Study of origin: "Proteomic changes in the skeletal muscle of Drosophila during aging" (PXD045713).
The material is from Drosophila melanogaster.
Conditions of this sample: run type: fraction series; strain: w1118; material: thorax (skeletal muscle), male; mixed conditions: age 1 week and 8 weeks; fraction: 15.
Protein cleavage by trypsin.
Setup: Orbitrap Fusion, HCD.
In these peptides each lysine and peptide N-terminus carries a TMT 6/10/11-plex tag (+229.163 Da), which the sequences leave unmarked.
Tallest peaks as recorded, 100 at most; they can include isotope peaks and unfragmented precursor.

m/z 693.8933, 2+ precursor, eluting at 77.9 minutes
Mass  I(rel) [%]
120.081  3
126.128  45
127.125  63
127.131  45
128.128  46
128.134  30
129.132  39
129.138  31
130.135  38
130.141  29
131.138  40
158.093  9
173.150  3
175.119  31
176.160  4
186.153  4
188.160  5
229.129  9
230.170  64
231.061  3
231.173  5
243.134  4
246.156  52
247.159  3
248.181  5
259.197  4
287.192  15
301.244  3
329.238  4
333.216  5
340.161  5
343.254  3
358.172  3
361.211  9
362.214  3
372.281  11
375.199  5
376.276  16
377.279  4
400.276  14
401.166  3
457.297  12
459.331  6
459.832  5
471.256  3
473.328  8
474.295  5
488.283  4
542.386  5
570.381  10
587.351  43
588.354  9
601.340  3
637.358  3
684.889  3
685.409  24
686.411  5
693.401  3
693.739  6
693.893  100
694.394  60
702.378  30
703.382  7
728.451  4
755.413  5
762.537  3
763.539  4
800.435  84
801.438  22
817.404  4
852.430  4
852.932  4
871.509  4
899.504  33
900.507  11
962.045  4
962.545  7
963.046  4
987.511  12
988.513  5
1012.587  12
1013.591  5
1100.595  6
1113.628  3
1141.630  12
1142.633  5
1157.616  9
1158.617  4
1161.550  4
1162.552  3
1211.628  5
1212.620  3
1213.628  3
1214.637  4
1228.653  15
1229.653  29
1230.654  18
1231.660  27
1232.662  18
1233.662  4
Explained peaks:
- tag reporter, 126.128
- tag reporter, 127.125
- tag reporter, 127.131
- tag reporter, 128.128
- tag reporter, 128.134
- tag reporter, 129.132
- tag reporter, 129.138
- tag reporter, 130.135
- tag reporter, 130.141
- tag reporter, 131.138
- y(1)-NH3, 158.093
- y(1), 175.119
- y(2)-NH3, 229.129
- cleaved tag, 230.170
- int DD, 231.061
- cleaved tag 13C, 231.173
- int LE, 243.134
- y(2), 246.156
- y(2) 13C, 247.159
- a(1), 259.197
- b(1), 287.192
- y(3)-NH3, 358.172
- a(2), 372.281
- y(3), 375.199
- b(2), 400.276
- int GLDD, 401.166
- b(3), 457.297
- y(4)-NH3, 471.256
- y(4), 488.283
- a(4), 542.386
- b(4), 570.381
- y(5), 587.351
- y(5) 13C, 588.354
- precursor-H2O^2, 684.889
- b(5), 685.409
- b(5) 13C, 686.411
- precursor^2, 693.893
- precursor^2 13C, 694.394
- y(6), 702.378
- y(6) 13C, 703.382
- b(6), 800.435
- b(6) 13C, 801.438
- y(7), 817.404
- a(7), 871.509
- b(7), 899.504
- b(7) 13C, 900.507
- y(9), 987.511
- y(9) 13C, 988.513
- b(8), 1012.587
- b(8) 13C, 1013.591
- y(10), 1100.595
- a(9), 1113.628
- b(9), 1141.630
- b(9) 13C, 1142.633
Best match: GLGLDDVLEAR
Reliability: 99%
Other contenders: none found
Precursor mass error: +0.2 ppm
Explained intensity: 80%
From protein: RuvB-like helicase 2 (rept, Q9V3K3)
Residues: 26-36
Precursor neutral mass: 1385.772 Da